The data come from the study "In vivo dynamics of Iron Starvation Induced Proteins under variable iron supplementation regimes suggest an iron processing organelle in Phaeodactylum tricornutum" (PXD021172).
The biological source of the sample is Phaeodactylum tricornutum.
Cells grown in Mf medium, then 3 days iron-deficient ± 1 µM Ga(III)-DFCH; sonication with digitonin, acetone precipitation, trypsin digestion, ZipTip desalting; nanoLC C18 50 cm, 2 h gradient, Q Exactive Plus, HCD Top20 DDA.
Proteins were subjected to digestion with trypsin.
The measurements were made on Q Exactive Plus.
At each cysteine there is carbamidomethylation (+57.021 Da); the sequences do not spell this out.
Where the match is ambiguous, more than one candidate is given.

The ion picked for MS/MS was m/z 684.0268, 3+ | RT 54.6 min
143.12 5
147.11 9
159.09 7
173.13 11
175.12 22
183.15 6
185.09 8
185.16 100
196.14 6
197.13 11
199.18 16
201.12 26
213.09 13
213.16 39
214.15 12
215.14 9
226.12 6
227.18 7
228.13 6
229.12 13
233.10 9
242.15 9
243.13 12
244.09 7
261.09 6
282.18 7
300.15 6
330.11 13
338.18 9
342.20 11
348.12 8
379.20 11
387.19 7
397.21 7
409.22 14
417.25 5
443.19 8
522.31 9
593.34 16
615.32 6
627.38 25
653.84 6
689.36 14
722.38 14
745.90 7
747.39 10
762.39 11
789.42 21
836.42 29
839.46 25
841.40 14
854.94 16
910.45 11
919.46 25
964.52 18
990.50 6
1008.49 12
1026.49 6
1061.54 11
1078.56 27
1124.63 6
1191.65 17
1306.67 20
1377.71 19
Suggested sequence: VIEMSLADLNKNEALAYR, 99%
Mods: none
Monoisotopic mass: 2049.0565 Da
Error: +1.0 ppm
Share of listed intensity explained: 71%
Bond coverage: 16 of 17
Protein: Small ribosomal subunit protein eS1 (PHATRDRAFT_17545, B7FPM3)
Residues: 65-82
Measured neutral mass: 2049.059 Da
Order not fixed by the main ion series: V1-I2
Assigned peaks: 173.13 int(SL-CO) | 175.12 y1 | 185.16 a2 | 201.12 int(SL) | 213.16 b2 | 215.14 int(IE-CO) | 228.13 int(LN) | 229.12 int(DL) | 233.10 int(EM-CO) | 243.13 int(IE) | 244.09 int(NE) | 261.09 int(EM) | 300.15 int(LAD) | 330.11 int(EMS-H2O) | 338.18 y2 | 342.20 b3 | 348.12 int(EMS) | 387.19 int(SLAD) | 409.22 y3 | 522.31 y4 | 593.34 y5 | 653.84 y11++ | 689.36 y12++ | 722.38 y6 | 745.90 y13++ | 789.42 y14++ | 836.42 y7 | 841.40 b8-H2O | 854.94 y15++ | 910.45 y16-H2O++ | 919.46 y16++ | 964.52 y8 | 1061.54 y9-NH3 | 1078.56 y9 | 1191.65 y10 | 1306.67 y11 | 1377.71 y12
Apparently also in the isolation window: QLATLPDPLGNVK (2+, m/z 683.39): 147.11 y1 | 242.15 b2 | 417.25 y4 | 627.38 y6 | 839.46 y8 | 1124.63 y11